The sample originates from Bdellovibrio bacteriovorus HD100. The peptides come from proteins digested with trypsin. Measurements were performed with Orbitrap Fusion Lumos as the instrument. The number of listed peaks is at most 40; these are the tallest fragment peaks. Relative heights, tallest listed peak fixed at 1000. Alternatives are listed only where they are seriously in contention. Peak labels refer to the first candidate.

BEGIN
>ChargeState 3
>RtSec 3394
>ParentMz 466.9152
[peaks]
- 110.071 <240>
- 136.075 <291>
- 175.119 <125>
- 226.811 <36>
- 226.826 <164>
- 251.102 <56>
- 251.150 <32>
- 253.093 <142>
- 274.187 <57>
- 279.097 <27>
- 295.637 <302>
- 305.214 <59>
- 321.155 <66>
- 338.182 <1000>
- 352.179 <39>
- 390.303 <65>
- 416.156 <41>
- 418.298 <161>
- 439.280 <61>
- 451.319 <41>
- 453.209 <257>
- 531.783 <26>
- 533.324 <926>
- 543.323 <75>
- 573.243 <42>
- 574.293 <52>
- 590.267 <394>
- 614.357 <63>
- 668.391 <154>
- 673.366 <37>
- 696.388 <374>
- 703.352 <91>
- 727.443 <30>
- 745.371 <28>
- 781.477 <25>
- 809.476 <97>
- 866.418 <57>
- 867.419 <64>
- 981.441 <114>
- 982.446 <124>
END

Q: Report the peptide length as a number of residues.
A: Residues: 8.

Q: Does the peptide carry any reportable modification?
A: Yes, the peptide bears a TMTpro tag on the N-terminus.

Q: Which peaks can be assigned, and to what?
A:
175.12 y1
338.18 y2
453.21 y3
590.27 y4
295.64 y4^2+
703.35 y5
352.18 y5^2+
866.42 y6
981.44 y7
418.30 b1
533.32 b2
696.39 b3
809.48 b4
321.16 y2-17
573.24 y4-17
390.30 a1
668.39 a3
781.48 a4
251.10 internal DY-28
251.15 internal LH
253.09 internal HD
279.10 internal DY
416.16 internal HDY
110.07 immonium H
136.08 immonium Y
305.21 intact tag
867.42 y6 isotope
982.45 y7 isotope

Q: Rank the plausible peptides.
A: [TMTpro]-IDYLHDYR, 0.99